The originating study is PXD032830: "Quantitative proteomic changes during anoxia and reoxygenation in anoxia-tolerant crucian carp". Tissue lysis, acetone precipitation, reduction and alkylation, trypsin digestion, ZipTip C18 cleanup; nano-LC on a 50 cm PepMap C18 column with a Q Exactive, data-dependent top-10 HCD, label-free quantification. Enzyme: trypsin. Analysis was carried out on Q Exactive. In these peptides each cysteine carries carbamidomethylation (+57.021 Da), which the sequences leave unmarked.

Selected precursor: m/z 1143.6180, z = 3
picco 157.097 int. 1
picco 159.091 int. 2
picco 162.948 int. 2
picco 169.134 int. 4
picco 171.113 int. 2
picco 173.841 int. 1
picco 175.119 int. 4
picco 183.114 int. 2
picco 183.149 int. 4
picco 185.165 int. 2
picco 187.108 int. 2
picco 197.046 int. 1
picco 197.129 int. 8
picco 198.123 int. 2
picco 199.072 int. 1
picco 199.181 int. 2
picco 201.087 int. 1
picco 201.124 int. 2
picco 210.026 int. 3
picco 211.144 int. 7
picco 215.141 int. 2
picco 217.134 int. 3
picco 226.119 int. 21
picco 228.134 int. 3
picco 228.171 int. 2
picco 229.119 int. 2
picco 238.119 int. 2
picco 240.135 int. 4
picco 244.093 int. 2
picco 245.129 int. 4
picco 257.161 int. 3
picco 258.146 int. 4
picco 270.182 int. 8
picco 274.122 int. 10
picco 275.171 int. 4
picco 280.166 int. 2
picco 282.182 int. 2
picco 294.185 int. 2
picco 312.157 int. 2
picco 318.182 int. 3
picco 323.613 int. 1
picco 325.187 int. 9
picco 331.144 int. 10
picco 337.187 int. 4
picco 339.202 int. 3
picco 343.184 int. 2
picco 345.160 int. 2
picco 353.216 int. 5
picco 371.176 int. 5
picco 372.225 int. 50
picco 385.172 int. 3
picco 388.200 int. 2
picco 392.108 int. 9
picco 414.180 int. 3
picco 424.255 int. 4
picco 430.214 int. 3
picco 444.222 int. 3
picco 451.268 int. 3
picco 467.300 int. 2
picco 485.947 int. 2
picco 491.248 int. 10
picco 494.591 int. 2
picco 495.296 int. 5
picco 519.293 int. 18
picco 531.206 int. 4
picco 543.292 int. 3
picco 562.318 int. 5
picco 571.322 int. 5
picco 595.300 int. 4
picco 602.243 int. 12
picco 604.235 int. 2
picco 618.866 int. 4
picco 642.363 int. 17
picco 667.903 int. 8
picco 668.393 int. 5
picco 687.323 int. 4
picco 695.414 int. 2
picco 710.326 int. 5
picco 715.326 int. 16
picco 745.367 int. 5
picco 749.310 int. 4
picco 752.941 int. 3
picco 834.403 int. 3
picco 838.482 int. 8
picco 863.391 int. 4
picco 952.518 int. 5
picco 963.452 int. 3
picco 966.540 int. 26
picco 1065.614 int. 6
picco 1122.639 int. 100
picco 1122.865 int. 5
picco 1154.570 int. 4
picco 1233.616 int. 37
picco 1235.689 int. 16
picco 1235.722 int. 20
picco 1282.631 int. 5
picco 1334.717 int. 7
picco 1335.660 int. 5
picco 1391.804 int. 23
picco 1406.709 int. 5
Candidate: FPVLNAPVQVGLVGLCLVFATPLCCALFPQK
ID confidence: very likely
Not ruled out: none in contention
Matched intensity: 70%; Observed mass: 3427.832 Da
Ions assigned:
157.097 → int(VG)
169.134 → int(PV-CO)
171.113 → int(GL)
183.149 → int(PL-CO)
197.129 → int(PV)
198.123 → int(PQ-CO)
211.144 → int(PL)
217.134 → a2+
226.119 → int(PQ)
228.134 → int(LN)
245.129 → b2+
257.161 → y2-H2O+
258.146 → y2-NH3+
270.182 → int(VGL)
274.122 → int(LC)
275.171 → y2+
318.182 → int(VFA)
325.187 → int(PVQ)
331.144 → int(GLC)
345.160 → int(CAL)
371.176 → int(PLC)
372.225 → y3+
392.108 → int(CCA)
424.255 → int(PVLN)
430.214 → int(VGLC)
495.296 → int(PVLNA)
519.293 → y4+
531.206 → int(PLCC)
571.322 → b5+
602.243 → int(PLCCA)
642.363 → b6+
715.326 → int(PLCCAL)
838.482 → b8+
966.540 → b9+
1065.614 → b10+
1122.639 → b11+
1233.616 → y10+
1235.722 → b12+
1391.804 → b14+